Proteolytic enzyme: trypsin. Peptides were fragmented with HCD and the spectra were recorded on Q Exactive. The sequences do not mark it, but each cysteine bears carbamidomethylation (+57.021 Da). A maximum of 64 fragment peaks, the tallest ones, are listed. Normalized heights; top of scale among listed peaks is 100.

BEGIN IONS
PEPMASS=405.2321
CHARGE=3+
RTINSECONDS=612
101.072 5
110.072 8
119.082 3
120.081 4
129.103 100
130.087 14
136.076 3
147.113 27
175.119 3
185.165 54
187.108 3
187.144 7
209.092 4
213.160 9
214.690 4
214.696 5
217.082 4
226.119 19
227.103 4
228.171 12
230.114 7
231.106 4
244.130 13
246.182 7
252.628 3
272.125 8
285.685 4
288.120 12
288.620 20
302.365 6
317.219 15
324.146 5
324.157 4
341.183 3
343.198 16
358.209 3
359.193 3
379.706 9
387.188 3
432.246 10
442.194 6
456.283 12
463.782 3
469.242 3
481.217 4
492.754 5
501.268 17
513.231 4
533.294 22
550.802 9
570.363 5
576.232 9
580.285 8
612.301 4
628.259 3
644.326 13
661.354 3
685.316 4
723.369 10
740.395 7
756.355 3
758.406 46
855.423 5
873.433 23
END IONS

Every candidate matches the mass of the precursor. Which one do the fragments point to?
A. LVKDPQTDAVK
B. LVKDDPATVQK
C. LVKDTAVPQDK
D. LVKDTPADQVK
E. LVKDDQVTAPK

A. Matched ions (b and y): 13 for A, 8 for B, 9 for C, 9 for D and 8 for E.

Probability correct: 99%
Annotation: 101.072 imm Q, 129.103 y1-H2O, 130.087 y1-NH3, 147.113 y1, 185.165 a2, 213.160 b2, 217.082 TD internal, 226.119 PQ internal, 228.171 y2-H2O, 230.114 QT internal, 244.130 KD internal, 246.182 y2, 288.120 TDA internal, 317.219 y3, 341.183 KDP internal, 343.198 VKD internal, 379.706 y7(2+), 387.188 TDAV internal, 432.246 y4, 442.194 DPQT internal, 456.283 b4, 469.242 KDPQ internal, 492.754 y9-NH3(2+), 501.268 y9(2+), 513.231 PQTDA internal, 533.294 y5, 550.802 y10(2+), 612.301 PQTDAV internal, 644.326 y6-NH3, 661.354 y6, 740.395 y7-H2O, 758.406 y7, 855.423 y8-H2O, 873.433 y8